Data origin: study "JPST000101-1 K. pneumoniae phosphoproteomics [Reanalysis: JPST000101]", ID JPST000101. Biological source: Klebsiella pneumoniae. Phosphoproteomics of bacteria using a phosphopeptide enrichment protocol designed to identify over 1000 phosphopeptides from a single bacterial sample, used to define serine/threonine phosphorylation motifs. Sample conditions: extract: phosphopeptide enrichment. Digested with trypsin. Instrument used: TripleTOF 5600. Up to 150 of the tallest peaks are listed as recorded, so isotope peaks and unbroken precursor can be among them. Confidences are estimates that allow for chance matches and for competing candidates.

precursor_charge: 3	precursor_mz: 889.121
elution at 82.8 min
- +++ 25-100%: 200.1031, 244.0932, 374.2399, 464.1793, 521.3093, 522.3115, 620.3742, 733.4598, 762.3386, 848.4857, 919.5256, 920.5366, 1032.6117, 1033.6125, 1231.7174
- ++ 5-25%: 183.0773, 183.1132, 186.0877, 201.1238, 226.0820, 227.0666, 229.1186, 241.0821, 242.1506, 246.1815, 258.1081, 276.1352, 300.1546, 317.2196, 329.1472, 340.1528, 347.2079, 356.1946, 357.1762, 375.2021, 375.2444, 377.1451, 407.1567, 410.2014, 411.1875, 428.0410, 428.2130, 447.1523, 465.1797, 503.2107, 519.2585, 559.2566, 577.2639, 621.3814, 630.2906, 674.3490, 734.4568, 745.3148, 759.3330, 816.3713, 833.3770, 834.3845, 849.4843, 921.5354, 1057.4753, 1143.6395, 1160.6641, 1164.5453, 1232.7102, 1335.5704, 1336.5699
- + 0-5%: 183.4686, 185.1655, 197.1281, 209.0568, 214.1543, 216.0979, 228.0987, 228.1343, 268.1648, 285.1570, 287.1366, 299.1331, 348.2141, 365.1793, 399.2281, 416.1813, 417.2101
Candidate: DQYGINAASSAQEVAQIADIVFGAVK
How sure: 0.99
Modifications: none
Monoisotopic mass: 2664.3395 Da
Matched intensity: 87%
Cleavages seen: 18 of 25
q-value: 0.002
Measured neutral mass: 2664.341 Da
Fragment matches: y9 (919.5256), b2 (244.0932), y5 (521.3093), y10 (1032.6117), y4 (374.2399), y8 (848.4857), y9 isotope (920.5366), internal AQ (200.1031), y6 (620.3742), y7 (733.4598), b7 (762.3386), y12 (1231.7174), b4 (464.1793), y5 isotope (522.3115), y10 isotope (1033.6125), y11 (1160.6641), internal QE (258.1081), y12 isotope (1232.7102), y2 (246.1815), b5 (577.2639), b3 (407.1567), internal EVA (300.1546), y8 isotope (849.4843), internal EV (229.1186), b13 (1335.5704), y7 isotope (734.4568), b2-NH3 (227.0666), b4-NH3 (447.1523), internal VFGA (375.2021), b2-H2O (226.0820), y11-NH3 (1143.6395), y6 isotope (621.3814), internal FGA (276.1352), internal AQEV (428.2130), b8 (833.3770), y9 2nd isotope (921.5354), b8 isotope (834.3845), b13 isotope (1336.5699), internal QEV (357.1762), internal QI (242.1506), internal EV-CO (201.1238), y4 isotope (375.2444), b4 isotope (465.1797), b7-NH3 (745.3148), internal NA (186.0877), b5-H2O (559.2566), internal GINA (356.1946), internal AQE (329.1472), y3 (317.2196), internal SAQE (416.1813), internal GIN (285.1570), a2 (216.0979), internal SAQ (287.1366), internal QI-CO (214.1543), internal IN (228.1343)